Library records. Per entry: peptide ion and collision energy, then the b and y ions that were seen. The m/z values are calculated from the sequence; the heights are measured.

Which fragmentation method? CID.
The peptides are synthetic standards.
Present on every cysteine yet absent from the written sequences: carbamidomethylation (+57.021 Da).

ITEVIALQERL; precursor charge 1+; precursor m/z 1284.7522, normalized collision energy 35
417.246 0.29 "y3"
443.250 1.11 "b4"
545.304 0.93 "y4"
556.334 0.39 "b5"
627.371 6.65 "b6"
658.388 2.01 "y5"
729.425 2.88 "y6"
740.455 2.43 "b7"
842.509 1.68 "y7"
868.514 1.38 "b8"
941.578 31.91 "y8"
997.556 2.96 "b9"
1070.620 3.02 "y9"
1153.658 23.36 "b10"
1171.668 100.00 "y10"

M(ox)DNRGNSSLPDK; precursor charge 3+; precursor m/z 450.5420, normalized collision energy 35
147.113 10.32 "y1"
180.100 3.19 "y3^2"
236.642 3.06 "y4^2"
262.140 4.85 "y2"
263.070 12.19 "b2"
267.110 7.18 "b4^2"
280.158 2.78 "y5^2"
323.674 7.76 "y6^2"
352.643 34.81 "b6^2"
359.193 100.00 "y3"
380.695 9.54 "y7^2"
396.159 24.17 "b7^2"
409.206 5.82 "y8^2"
439.675 98.78 "b8^2"
472.277 37.11 "y4"
487.257 29.54 "y9^2"
496.217 5.77 "b9^2"
533.214 5.03 "b4"
544.278 65.23 "y10^2"
544.743 65.23 "b10^2"
559.309 41.60 "y5"
590.235 15.17 "b5"
601.792 40.21 "y11^2"
602.257 38.55 "b11^2"
646.341 37.48 "y6"
704.278 8.15 "b6"
760.384 2.55 "y7"
791.310 3.39 "b7"
817.405 2.91 "y8"
878.342 4.80 "b8"
973.506 0.33 "y9"
991.426 4.17 "b9"
1087.549 0.20 "y10"

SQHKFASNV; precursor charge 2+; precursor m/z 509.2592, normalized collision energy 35
216.098 29.74 "b2"
232.129 10.10 "y2"
241.130 0.26 "b4^2"
319.161 10.14 "y3"
333.184 0.16 "y6^2"
350.182 2.66 "b6^2"
353.157 18.26 "b3"
390.198 6.71 "y4"
393.698 8.90 "b7^2"
401.714 100.00 "y7^2"
450.720 34.47 "b8^2"
465.743 4.79 "y8^2"
481.252 11.41 "b4"
537.267 8.53 "y5"
628.320 11.82 "b5"
665.362 44.07 "y6"
699.357 27.76 "b6"
786.389 16.42 "b7"
802.421 92.72 "y7"
900.432 2.88 "b8"
930.479 0.07 "y8"

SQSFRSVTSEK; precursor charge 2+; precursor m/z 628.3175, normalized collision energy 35
216.098 10.89 "b2"
276.155 7.93 "y2"
282.155 1.10 "y5^2"
303.130 3.48 "b3"
325.671 0.16 "y6^2"
347.169 0.26 "b6^2"
363.187 26.34 "y3"
396.704 0.70 "b7^2"
447.227 3.17 "b8^2"
450.198 0.80 "b4"
464.235 32.76 "y4"
477.256 4.62 "y8^2"
490.743 3.09 "b9^2"
520.772 30.59 "y9^2"
555.265 2.87 "b10^2"
563.304 7.39 "y5"
584.801 6.94 "y10^2"
606.299 30.74 "b5"
650.336 12.66 "y6"
693.331 6.91 "b6"
792.400 47.85 "b7"
806.437 7.32 "y7"
893.448 44.51 "b8"
953.505 11.68 "y8"
980.480 31.08 "b9"
1040.537 37.48 "y9"
1109.522 100.00 "b10"

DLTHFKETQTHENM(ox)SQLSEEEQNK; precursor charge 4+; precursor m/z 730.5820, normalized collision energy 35
248.134 0.50 "b6^3"
261.156 4.40 "y2"
324.153 1.81 "y5^2"
330.166 0.72 "b3"
389.214 4.05 "y3"
432.191 12.18 "y7^2"
446.886 2.37 "b11^3"
467.225 1.74 "b4"
488.733 11.41 "y8^2"
489.900 0.49 "b12^3"
518.257 18.62 "y4"
527.915 5.49 "b13^3"
552.762 2.98 "y9^2"
576.926 8.88 "b14^3"
601.296 5.41 "b10^2"
605.937 19.81 "b15^3"
607.264 7.15 "y15^3"
614.293 1.15 "b5"
647.299 40.70 "y5"
648.623 100.00 "b16^3"
686.318 80.52 "b17^3"
715.329 47.58 "b18^3"
758.343 18.02 "b19^3"
769.345 0.41 "y19^3"
776.342 29.88 "y6"
791.339 0.33 "y13^2"
791.368 0.33 "b13^2"
801.357 34.35 "b20^3"
844.371 22.77 "b21^3"
859.868 4.04 "y14^2"
863.374 79.88 "y7"
871.431 1.70 "b7"
887.057 43.82 "b22^3"
897.737 3.04 "y22^3"
908.402 5.43 "b15^2"
925.072 40.94 "b23^3"
935.431 0.82 "y23^3"
972.431 94.97 "b16^2"
972.479 94.97 "b8"
974.421 11.25 "y16^2"
976.458 34.81 "y8"
1028.973 35.30 "b17^2"
1072.489 11.99 "b18^2"
1104.517 5.26 "y9"
1201.532 3.71 "b20^2"
1201.585 3.71 "b10"
1346.101 0.48 "y22^2"

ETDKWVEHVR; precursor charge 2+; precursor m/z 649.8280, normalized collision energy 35
231.098 0.45 "b2"
274.187 6.31 "y2"
320.182 0.23 "y5^2"
330.653 0.50 "b5^2"
346.124 1.66 "b3"
380.187 0.26 "b6^2"
411.246 32.71 "y3"
413.222 4.66 "y6^2"
474.219 4.92 "b4"
477.269 47.17 "y7^2"
513.238 3.31 "b8^2"
534.783 20.54 "y8^2"
540.289 48.10 "y4"
562.772 2.05 "b9^2"
585.307 31.40 "y9^2"
639.357 64.79 "y5"
660.299 7.14 "b5"
759.367 7.81 "b6"
825.437 100.00 "y6"
888.410 8.43 "b7"
953.532 5.33 "y7"
1025.469 3.96 "b8"
1068.558 3.81 "y8"
1124.537 10.23 "b9"
1169.606 0.90 "y9"